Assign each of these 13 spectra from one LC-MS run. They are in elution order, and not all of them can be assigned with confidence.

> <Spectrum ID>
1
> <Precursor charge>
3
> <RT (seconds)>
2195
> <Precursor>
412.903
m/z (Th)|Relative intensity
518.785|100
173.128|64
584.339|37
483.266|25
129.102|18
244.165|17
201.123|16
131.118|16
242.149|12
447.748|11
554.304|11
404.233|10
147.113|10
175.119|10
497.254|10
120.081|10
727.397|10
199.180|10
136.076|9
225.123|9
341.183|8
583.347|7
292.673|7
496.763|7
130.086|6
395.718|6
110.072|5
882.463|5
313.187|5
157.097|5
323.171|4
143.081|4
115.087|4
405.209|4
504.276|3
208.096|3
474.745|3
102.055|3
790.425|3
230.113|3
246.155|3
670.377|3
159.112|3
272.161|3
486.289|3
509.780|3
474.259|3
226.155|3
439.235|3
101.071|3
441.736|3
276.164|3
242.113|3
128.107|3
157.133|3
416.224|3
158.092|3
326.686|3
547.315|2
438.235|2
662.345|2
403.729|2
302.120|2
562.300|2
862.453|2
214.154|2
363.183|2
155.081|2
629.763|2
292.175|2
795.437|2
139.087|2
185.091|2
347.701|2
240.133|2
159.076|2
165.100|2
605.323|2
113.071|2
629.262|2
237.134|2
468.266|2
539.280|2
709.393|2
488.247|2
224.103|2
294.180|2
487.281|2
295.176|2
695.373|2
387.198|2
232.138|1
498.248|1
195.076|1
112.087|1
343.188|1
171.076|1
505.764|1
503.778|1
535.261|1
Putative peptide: IIQSAK[+57.0215]TGSFK
Estimated confidence: 0.40
Alternatives: none
Peaks accounted for: y1 147.113, y2 294.180, y4 438.235, y5 539.280, y7 795.437, y8 882.463, y8++ 441.736, y9++ 505.764, y10++ 562.300, y1-H2O 129.102, y1-NH3 130.086, y9-H2O++ 496.763, y9-NH3++ 497.254, a2 199.180, imm. Q 101.071, imm. F 120.081

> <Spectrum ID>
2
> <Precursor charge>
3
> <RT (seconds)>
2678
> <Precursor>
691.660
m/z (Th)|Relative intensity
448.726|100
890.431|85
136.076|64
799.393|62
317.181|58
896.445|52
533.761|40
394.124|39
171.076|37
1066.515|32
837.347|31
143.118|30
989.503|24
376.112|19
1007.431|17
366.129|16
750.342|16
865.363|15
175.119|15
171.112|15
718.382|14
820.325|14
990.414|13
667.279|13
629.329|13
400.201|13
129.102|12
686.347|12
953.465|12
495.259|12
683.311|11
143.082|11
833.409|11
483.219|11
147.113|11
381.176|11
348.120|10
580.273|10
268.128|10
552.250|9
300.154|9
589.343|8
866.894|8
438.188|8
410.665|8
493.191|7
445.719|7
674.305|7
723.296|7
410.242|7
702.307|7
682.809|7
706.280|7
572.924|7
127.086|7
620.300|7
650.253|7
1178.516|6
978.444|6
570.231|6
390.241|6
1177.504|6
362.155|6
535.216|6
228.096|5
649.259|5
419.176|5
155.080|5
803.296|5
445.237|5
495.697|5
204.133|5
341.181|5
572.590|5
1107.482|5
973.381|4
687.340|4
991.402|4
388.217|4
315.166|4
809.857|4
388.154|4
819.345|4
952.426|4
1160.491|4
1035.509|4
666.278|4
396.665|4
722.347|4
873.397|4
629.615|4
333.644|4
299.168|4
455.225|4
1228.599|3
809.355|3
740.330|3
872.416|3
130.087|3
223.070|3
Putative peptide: GLP[+15.9949]GPP[+15.9949]GNNGNP[+15.9949]GPP[+15.9949]GPSGAP[+15.9949]GK
Estimated confidence: 0.70
Alternatives: none
Peaks accounted for: y1 147.113, y2 204.133, y3 317.181, y4 388.217, y5 445.237, y7 629.329, y7++ 315.166, y8 686.347, y9 799.393, y9++ 400.201, y10 896.445, y10++ 448.726, y11 953.465, y12 1066.515, y12++ 533.761, y19++ 866.894, b2 171.112, b4 341.181, b8 722.347, y1-H2O 129.102, y1-NH3 130.087, y3-H2O 299.168, y3-NH3 300.154, y18-H2O++ 809.355, y18-NH3++ 809.857, b11-NH3 990.414, b13-NH3 1160.491, a2 143.118, int(P[+15.9949]GP) 268.128, int(P[+15.9949]GPP[+15.9949]) 381.176, int(P[+15.9949]GPSGA) 483.219

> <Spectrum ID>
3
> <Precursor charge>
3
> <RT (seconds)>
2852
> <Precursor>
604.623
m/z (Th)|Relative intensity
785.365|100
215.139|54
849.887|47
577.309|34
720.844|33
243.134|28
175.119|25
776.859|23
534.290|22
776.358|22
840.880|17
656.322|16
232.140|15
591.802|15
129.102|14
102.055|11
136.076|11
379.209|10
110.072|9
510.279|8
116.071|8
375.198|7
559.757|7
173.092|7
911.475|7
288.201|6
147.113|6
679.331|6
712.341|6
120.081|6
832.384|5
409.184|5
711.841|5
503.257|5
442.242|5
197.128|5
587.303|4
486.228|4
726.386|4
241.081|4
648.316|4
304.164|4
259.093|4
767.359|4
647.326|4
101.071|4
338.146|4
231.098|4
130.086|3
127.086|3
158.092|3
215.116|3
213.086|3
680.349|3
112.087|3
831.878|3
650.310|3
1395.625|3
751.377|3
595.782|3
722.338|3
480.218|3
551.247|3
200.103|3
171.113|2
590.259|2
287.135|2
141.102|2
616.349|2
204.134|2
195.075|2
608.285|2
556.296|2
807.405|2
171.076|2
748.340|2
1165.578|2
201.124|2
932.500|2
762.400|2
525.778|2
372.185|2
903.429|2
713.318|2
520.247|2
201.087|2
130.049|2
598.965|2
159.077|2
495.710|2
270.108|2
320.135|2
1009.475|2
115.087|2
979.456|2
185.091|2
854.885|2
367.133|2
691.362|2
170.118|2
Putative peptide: unidentified

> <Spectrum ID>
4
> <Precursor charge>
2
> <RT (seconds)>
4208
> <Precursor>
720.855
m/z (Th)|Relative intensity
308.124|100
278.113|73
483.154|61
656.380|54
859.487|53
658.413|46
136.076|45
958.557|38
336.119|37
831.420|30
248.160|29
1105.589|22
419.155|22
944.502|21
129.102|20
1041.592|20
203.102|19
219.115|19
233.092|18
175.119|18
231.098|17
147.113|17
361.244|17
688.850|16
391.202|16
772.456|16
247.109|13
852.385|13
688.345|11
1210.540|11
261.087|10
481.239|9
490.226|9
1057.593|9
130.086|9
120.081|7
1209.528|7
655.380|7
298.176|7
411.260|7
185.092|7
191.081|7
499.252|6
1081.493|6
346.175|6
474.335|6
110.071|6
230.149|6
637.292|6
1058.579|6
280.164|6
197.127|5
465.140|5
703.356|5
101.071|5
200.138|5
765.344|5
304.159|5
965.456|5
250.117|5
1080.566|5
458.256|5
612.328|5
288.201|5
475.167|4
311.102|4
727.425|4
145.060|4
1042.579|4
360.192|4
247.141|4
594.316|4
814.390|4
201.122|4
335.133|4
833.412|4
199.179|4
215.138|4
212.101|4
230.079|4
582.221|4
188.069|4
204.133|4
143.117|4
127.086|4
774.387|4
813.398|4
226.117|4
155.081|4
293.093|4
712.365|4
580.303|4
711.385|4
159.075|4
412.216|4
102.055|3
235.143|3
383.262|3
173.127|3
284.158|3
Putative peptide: D[+57.0215]YM[+15.9949]VSNPSLITK
Estimated confidence: 0.45
Alternatives: [+57.0215]-DYM[+15.9949]VSNPSLITK (prob. 0.25)
The fragments leave the site open.
Peaks accounted for, taking the likeliest candidate: y1 147.113, y2 248.160, y3 361.244, y6 658.413, y7 772.456, y8 859.487, y9 958.557, y10 1105.589, b2 336.119, b3 483.154, b4 582.221, y1-H2O 129.102, y1-NH3 130.086, y2-H2O 230.149, y10-CH4SO 1041.592, b3-CH4SO 419.155, b3-H2O 465.140, a1 145.060, a2 308.124, int(SL-CO) 173.127, int(PS) 185.092, int(IT-H2O) 197.127, int(SL) 201.122, int(NP) 212.101, int(IT) 215.138, int(M[+15.9949]V-CO) 219.115, int(M[+15.9949]V) 247.109, int(PSL-H2O) 280.164, int(PSL) 298.176, int(PSLI) 411.260, int(NPSL) 412.216, imm. Y 136.076

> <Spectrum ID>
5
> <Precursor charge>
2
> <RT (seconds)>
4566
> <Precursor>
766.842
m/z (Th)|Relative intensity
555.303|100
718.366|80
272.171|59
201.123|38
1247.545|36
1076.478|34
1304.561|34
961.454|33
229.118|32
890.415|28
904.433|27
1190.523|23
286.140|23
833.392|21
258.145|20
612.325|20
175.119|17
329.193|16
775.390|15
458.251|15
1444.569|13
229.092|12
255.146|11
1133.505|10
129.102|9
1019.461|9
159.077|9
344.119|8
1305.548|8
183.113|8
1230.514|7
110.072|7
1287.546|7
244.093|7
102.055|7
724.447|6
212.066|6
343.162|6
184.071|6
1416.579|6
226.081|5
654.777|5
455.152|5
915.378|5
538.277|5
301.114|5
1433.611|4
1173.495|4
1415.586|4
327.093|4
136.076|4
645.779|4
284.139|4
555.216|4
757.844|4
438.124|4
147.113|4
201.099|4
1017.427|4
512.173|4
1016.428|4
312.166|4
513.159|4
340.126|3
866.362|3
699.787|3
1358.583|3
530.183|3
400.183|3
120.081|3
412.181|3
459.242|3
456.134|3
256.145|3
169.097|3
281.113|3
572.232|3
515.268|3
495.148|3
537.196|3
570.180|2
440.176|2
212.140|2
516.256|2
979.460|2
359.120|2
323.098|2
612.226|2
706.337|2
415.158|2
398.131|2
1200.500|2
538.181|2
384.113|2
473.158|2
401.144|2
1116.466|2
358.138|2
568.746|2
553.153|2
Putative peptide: VENNDAD[+57.0215]YPWPR
Estimated confidence: 0.35
Alternatives: VENND[+57.0215]ADYPWPR (prob. 0.35)
The fragments leave the site open.
Peaks accounted for, taking the likeliest candidate: y1 175.119, y2 272.171, y3 458.251, y4 555.303, y5 718.366, y6 890.415, y7 961.454, y8 1076.478, y9 1190.523, y10 1304.561, y11 1433.611, b2 229.118, b3 343.162, b5 572.232, y2-NH3 255.146, y4-NH3 538.277, y9-NH3 1173.495, y10-NH3 1287.546, y11-H2O 1415.586, y11-NH3 1416.579, b4-NH3 440.176, a2 201.123, precursor-H2O++ 757.844, int(NN-CO) 201.099, int(EN-H2O) 226.081, int(NN) 229.092, int(EN) 244.093, int(PW-CO) 256.145, int(PW) 284.139, int(NDA) 301.114, int(ENN-H2O) 340.126, int(NND) 344.119, int(ENN) 358.138, int(DAD[+57.0215]) 359.120, int(NNDA) 415.158, imm. E 102.055, imm. Y 136.076

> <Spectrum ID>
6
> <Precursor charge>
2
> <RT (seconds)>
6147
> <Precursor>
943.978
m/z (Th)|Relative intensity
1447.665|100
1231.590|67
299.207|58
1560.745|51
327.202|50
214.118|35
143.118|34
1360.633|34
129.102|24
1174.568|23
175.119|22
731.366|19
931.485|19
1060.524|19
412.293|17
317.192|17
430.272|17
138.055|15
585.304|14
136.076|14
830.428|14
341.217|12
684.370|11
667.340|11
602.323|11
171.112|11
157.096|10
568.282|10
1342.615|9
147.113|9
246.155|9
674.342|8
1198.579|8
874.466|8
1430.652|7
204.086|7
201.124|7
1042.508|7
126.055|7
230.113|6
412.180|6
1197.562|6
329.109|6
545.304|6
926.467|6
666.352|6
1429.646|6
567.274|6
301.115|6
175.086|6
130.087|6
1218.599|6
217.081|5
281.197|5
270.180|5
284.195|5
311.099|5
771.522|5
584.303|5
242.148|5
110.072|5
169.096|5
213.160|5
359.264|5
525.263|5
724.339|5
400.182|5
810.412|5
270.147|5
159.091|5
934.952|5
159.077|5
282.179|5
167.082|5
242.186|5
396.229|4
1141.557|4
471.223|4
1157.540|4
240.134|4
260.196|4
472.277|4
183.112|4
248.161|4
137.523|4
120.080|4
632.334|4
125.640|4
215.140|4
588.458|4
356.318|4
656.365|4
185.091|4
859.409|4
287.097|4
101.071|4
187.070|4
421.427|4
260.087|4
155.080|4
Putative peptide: GVGIISEGNETVED[+57.0215]IAAR
Estimated confidence: 0.45
Alternatives: GVGIISEGNETVE[+57.0215]DIAAR (prob. 0.30)
The fragments leave the site open.
Peaks accounted for, taking the likeliest candidate: y1 175.119, y2 246.155, y3 317.192, y4 430.272, y5 602.323, y6 731.366, y7 830.428, y8 931.485, y9 1060.524, y10 1174.568, y11 1231.590, y12 1360.633, y13 1447.665, y13++ 724.339, y14 1560.745, b2 157.096, b3 214.118, b4 327.202, b7 656.365, y5-NH3 585.304, y9-H2O 1042.508, y10-NH3 1157.540, y12-H2O 1342.615, y13-H2O 1429.646, y13-NH3 1430.652, a2 129.102, a4 299.207, int(GI-CO) 143.118, int(EG-CO) 159.077, int(GI) 171.112, int(IS-H2O) 183.112, int(EG) 187.070, int(IS) 201.124, int(SE) 217.081, int(VGI) 270.180, int(GII) 284.195, int(EGN) 301.115

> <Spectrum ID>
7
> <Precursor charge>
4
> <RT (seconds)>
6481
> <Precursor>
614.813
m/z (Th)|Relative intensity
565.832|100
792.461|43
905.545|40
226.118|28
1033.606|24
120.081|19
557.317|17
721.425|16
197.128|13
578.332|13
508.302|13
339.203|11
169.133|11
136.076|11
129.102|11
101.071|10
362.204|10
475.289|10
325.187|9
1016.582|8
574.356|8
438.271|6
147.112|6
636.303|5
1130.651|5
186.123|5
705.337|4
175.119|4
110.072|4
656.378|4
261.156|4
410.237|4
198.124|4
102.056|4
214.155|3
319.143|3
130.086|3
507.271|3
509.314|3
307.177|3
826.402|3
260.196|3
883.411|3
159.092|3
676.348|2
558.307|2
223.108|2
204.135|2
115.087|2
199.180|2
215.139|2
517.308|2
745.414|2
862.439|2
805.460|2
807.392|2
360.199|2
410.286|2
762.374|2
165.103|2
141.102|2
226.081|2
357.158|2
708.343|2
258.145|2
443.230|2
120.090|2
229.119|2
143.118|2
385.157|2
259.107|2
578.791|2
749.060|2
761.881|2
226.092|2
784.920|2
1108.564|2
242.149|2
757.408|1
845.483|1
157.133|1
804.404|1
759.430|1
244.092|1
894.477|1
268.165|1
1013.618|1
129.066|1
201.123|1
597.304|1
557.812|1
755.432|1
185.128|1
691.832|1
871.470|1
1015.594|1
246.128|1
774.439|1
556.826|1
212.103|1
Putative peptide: [+57.0215]-KVNESTQNWHQLENIGNFIK
Estimated confidence: 0.25
Alternatives: K[+57.0215]VNESTQNWHQLENIGNFIK (prob. 0.10)
The fragments leave the site open.
Peaks accounted for, taking the likeliest candidate: y1 147.112, y2 260.196, y3++ 204.135, y4++ 261.156, y5 578.332, y7 805.460, b1 186.123, b11++ 705.337, b12++ 761.881, b13++ 826.402, b14++ 883.411, y1-H2O 129.102, y1-NH3 130.086, y14-NH3++ 862.439, b2-NH3 268.165, b5-H2O 597.304, imm. Q 101.071, imm. E 102.056, imm. H 110.072, imm. F 120.081, imm. W 159.092

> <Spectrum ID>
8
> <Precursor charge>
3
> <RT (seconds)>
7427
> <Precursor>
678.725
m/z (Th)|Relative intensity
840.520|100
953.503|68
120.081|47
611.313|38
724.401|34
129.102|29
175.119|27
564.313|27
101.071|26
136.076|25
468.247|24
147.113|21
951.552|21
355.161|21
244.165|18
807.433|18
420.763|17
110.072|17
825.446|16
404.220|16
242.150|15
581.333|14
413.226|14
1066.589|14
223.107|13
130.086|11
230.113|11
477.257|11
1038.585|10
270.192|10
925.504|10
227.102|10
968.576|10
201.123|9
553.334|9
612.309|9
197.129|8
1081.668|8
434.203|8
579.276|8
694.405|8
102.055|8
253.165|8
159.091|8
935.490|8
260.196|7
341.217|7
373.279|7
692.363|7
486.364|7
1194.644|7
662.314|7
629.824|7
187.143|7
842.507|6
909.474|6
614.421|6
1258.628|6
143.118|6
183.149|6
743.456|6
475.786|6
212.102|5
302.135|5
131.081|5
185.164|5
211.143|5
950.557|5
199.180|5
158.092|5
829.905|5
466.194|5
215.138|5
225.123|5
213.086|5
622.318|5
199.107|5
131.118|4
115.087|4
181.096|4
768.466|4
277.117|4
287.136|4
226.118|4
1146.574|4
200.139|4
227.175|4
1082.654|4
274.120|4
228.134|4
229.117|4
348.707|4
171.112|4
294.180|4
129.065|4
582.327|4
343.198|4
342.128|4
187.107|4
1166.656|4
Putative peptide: LRPEDITQIQPQ[+0.9840]QLLLK
Estimated confidence: 0.90
Alternatives: LRPEDITQIQPQQ[+0.9840]LLLK (prob. 0.05)
The fragments leave the site open.
Monoisotopic mass: 2033.1521 Da | Taxon: Mus musculus
Peaks accounted for, taking the likeliest candidate: y1 147.113, y2 260.196, y3 373.279, y3++ 187.143, y4 486.364, y5 614.421, y7 840.520, y7++ 420.763, y8 968.576, y9 1081.668, b2 270.192, b5 611.313, b6 724.401, b7 825.446, b7++ 413.226, b8 953.503, b8++ 477.257, b9 1066.589, b10 1194.644, y1-H2O 129.102, y1-NH3 130.086, y8-NH3 951.552, b2-NH3 253.165, b3-H2O++ 175.119, b7-H2O 807.433, b7-H2O++ 404.220, b8-H2O 935.490, b8-H2O++ 468.247, a8 925.504, a10 1166.656, int(IT-H2O) 197.129, int(PE-CO) 199.107, int(LL-CO) 199.180, int(DI-CO) 201.123, int(TQ-H2O) 212.102, int(IT) 215.138, int(QP) 226.118, int(PE) 227.102, int(LL) 227.175, int(DI) 229.117, int(TQ) 230.113, int(QI) 242.150, int(PED) 342.128, int(ITQ) 343.198, int(QPQ[+0.9840]) 355.161, int(PQ[+0.9840]QLL) 581.333, imm. Q 101.071, imm. E 102.055

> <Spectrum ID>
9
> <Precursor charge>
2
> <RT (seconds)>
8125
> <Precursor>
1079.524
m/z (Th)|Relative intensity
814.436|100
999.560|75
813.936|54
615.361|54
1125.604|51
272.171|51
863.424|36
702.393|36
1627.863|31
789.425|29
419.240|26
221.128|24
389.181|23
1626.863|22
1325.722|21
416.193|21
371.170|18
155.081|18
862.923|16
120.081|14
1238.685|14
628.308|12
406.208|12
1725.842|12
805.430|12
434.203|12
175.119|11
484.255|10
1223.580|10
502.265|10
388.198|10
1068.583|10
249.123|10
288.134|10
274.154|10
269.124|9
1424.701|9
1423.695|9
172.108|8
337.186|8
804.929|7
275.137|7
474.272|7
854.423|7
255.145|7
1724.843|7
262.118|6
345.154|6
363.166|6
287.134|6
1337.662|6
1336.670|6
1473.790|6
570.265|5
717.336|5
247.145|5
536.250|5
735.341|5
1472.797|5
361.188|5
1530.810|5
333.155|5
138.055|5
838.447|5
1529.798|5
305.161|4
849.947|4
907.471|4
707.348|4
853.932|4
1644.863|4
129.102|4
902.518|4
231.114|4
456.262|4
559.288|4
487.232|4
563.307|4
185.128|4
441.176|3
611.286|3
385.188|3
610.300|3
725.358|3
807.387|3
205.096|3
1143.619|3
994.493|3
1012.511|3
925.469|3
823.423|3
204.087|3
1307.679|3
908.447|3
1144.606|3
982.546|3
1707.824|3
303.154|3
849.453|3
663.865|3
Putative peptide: TFGGAPGFSLGS[+79.9663]PLSSPVFPR
Estimated confidence: 0.99
Alternatives: none
Monoisotopic mass: 2157.0296 Da | Taxon: Mus musculus
Peaks accounted for: y1 175.119, y2 272.171, y3 419.240, y5 615.361, y6 702.393, y7 789.425, y9 999.560, y11 1223.580, y12 1336.670, y13 1423.695, y16 1724.843, y16++ 862.923, b2 249.123, b4 363.166, b5 434.203, b8 735.341, y2-NH3 255.145, y10-H3PO4 1068.583, y11-H3PO4 1125.604, y11-H3PO4++ 563.307, y12-H3PO4 1238.685, y13-H3PO4 1325.722, y14-H3PO4 1472.797, y15-H3PO4 1529.798, y16-H3PO4 1626.863, y16-NH3 1707.824, y16-H3PO4++ 813.936, y17-H3PO4++ 849.453, b2-H2O 231.114, b3-H2O 288.134, b4-H2O 345.154, b5-H2O 416.193, b7-H2O 570.265, b8-H2O 717.336, a2 221.128, a5 406.208, a8 707.348, int(PG) 155.081, int(FG) 205.096, int(VF) 247.145, int(FGG) 262.118, int(FGGA) 333.155, int(PGFS) 389.181, int(PGFSL) 502.265, int(PGFSLG) 559.288, imm. F 120.081, y16-H3PO4++ iso1 814.436, y17-H3PO4++ iso1 849.947, y12 iso1 1337.662, y13 iso1 1424.701, y14-H3PO4 iso1 1473.790, y15-H3PO4 iso1 1530.810, y16-H3PO4 iso1 1627.863, y16 iso1 1725.842

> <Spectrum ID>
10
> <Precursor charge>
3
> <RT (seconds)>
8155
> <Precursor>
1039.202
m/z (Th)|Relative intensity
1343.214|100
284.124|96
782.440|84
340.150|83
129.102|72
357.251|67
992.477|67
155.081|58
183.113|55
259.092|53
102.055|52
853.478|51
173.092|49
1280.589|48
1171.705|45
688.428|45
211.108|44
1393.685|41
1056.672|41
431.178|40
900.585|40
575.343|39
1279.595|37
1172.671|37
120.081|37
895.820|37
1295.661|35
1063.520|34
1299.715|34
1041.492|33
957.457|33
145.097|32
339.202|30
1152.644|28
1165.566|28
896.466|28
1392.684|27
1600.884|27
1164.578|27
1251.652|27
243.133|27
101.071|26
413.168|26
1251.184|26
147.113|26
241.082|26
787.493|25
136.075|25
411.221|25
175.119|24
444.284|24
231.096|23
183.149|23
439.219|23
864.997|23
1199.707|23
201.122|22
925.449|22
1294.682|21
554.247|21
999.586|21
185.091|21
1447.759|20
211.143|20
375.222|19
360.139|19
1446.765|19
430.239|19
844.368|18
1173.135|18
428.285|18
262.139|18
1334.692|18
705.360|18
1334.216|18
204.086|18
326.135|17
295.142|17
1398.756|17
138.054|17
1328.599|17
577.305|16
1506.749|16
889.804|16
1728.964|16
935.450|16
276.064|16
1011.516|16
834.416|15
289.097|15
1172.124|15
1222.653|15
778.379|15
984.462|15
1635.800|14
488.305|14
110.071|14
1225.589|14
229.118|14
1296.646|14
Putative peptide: ATEEPSGTGSDELIKSDQVN[+0.9840]GVLVLSLLDK
Estimated confidence: 0.99
Alternatives: none
Monoisotopic mass: 3114.5820 Da | Taxon: Mus musculus
Peaks accounted for: y1 147.113, y2 262.139, y3 375.222, y4 488.305, y5 575.343, y6 688.428, y7 787.493, y8 900.585, y10 1056.672, y11 1171.705, y15 1600.884, y16 1728.964, y16++ 864.997, y22++ 1172.124, y23++ 1222.653, y24++ 1251.184, y25++ 1294.682, y26++ 1343.214, b2 173.092, b4 431.178, y1-H2O 129.102, y26-H2O++ 1334.216, y26-NH3++ 1334.692, y27-H2O++ 1398.756, b2-H2O 155.081, b3-H2O 284.124, b4-H2O 413.168, a2 145.097, int(TEE) 360.139, imm. Q 101.071, imm. E 102.055

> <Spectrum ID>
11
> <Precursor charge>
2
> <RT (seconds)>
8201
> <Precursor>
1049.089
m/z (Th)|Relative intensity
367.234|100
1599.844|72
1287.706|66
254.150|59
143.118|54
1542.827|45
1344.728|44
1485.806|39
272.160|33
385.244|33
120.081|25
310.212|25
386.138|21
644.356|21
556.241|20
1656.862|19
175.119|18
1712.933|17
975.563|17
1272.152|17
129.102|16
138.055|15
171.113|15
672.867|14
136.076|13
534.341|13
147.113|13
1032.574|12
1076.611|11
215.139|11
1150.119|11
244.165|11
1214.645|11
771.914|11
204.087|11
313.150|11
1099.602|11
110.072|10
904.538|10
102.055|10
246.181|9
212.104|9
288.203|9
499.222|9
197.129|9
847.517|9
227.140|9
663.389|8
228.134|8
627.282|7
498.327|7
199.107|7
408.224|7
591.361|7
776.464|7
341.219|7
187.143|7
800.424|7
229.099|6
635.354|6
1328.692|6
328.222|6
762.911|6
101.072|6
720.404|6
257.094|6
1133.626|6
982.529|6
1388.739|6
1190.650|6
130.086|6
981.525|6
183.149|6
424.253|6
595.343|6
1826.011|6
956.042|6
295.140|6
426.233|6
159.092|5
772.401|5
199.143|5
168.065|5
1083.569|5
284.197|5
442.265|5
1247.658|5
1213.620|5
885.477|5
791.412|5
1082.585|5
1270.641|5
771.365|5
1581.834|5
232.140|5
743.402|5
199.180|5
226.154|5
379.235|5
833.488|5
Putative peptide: [+57.0215]-LTLLGGPTPNTGAALEFVLR
Estimated confidence: 0.75
Alternatives: none
Peaks accounted for: y1 175.119, y2 288.203, y4 534.341, y5 663.389, y6 776.464, y9 975.563, y10 1076.611, y11 1190.650, y12 1287.706, y12++ 644.356, y13 1388.739, y14 1485.806, y14++ 743.402, y15 1542.827, y15++ 771.914, y16 1599.844, y16++ 800.424, y17 1712.933, y18 1826.011, b1 171.113, b2 272.160, b3 385.244, b4 498.327, y12-H2O++ 635.354, y15-H2O++ 762.911, y16-H2O 1581.834, b2-H2O 254.150, b3-H2O 367.234, a1 143.118, a2 244.165, int(TL-CO) 187.143, int(TL-H2O) 197.129, int(PT) 199.107, int(PN) 212.104, int(TL) 215.139, int(LGG) 228.134, int(LLG) 284.197, int(TPN-H2O) 295.140, int(TLL-H2O) 310.212, int(TPN) 313.150, int(TLL) 328.222, int(LLGG) 341.219, imm. E 102.055, imm. F 120.081

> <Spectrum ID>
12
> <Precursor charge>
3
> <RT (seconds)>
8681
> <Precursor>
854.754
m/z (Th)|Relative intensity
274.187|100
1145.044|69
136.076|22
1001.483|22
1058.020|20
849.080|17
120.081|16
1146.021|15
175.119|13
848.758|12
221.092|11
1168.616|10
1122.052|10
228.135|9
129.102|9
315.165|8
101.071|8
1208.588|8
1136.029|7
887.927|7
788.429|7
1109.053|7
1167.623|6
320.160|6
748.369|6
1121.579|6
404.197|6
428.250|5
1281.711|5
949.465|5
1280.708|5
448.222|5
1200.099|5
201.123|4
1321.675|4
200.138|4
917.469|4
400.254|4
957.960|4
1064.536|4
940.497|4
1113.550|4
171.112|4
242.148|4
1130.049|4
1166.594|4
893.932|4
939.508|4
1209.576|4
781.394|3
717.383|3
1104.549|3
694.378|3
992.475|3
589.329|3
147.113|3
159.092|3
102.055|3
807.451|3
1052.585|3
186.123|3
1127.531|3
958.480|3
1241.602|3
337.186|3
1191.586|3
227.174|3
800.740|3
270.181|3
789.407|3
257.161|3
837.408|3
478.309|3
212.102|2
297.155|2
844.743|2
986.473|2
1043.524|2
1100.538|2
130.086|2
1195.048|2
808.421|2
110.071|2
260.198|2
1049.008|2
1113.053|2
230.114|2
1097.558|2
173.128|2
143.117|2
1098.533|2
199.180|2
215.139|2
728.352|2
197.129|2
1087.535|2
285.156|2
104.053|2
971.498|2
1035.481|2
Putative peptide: no reliable match

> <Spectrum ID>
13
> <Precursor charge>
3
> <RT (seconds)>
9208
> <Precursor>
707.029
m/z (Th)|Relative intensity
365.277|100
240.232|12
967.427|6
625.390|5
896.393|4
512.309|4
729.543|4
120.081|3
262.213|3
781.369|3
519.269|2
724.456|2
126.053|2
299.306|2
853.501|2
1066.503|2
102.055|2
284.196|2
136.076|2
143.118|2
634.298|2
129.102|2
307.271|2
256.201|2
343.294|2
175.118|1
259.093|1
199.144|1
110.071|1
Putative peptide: [+57.0215]-ILLDLVEEAVADFDAC[+57.0215]IR
Estimated confidence: 0.70
Alternatives: none
Peaks accounted for: y1 175.118, y4 519.269, y5 634.298, y6 781.369, y7 896.393, y8 967.427, y9 1066.503, b2 284.196, b4 512.309, b5 625.390, b6 724.456, b7 853.501, a1 143.118, a2 256.201, imm. E 102.055, imm. F 120.081

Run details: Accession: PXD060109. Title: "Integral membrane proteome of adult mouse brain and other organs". The biological source of the sample is Mus musculus. Proteins were digested with trypsin.